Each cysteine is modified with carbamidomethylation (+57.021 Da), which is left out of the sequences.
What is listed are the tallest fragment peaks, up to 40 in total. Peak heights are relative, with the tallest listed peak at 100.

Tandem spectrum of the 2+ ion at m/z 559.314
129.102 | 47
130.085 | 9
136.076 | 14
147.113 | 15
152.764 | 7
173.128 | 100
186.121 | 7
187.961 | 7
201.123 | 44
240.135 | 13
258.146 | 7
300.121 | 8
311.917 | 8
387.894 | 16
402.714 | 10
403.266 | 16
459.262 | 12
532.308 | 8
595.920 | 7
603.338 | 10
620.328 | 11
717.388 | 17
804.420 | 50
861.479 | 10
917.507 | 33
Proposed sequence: SLLSNAEKQK
Reliability: 99%
Lower-ranked matches: none
Theoretical neutral mass: 1116.6139 Da
Backbone bonds with an ion: 6 of 9
Neutral mass: 1116.613 Da
Residues whose order the peaks leave open: S1-L2, N5-A6, K8-Q9
Peaks accounted for:
a2 173.128
y7 804.420
y1-H2O 129.102
b2 201.123
y8 917.507
y6 717.388
y3 403.266
y1 147.113
y7 2+ 402.714
y1-NH3 130.085
y4 532.308
y2-NH3 258.146

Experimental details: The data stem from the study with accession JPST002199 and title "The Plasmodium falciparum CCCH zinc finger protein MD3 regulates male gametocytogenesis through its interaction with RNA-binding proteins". Experimental condition: organism: Plasmodium falciparum. The digesting enzyme was trypsin. Fragment ions were generated by HCD.